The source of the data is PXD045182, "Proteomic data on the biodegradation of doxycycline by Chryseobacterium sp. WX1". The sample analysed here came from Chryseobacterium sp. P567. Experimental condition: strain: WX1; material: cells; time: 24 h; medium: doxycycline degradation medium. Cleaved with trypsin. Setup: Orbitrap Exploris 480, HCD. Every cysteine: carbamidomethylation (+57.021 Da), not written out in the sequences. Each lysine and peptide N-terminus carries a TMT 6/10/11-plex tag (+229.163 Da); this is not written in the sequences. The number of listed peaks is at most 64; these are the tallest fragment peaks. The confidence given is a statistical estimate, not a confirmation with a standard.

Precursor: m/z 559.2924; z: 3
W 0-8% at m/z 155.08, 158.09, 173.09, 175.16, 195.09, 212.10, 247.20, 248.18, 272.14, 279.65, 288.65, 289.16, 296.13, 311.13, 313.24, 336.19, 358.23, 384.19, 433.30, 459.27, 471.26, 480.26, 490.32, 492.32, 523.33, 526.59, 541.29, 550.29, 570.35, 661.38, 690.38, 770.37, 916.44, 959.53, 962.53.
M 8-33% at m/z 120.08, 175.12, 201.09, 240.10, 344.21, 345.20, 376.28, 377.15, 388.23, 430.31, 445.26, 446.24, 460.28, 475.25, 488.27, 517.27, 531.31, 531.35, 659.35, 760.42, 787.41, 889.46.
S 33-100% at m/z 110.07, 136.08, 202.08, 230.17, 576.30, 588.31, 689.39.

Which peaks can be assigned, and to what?
175.12 y1, 289.16 y2, 388.23 y3, 517.27 y4, 588.31 y5, 659.35 y6, 787.41 y7, 916.44 y8, 344.21 b1, 475.25 b2, 576.30 b3, 689.39 b4, 760.42 b5, 889.46 b6, 158.09 y1-17, 272.14 y2-17, 770.37 y7-17, 661.38 a4, 230.17 intact tag

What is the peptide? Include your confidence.
1. NMTIAEQAAQ[Deamidated]VNR (near certain, 99%)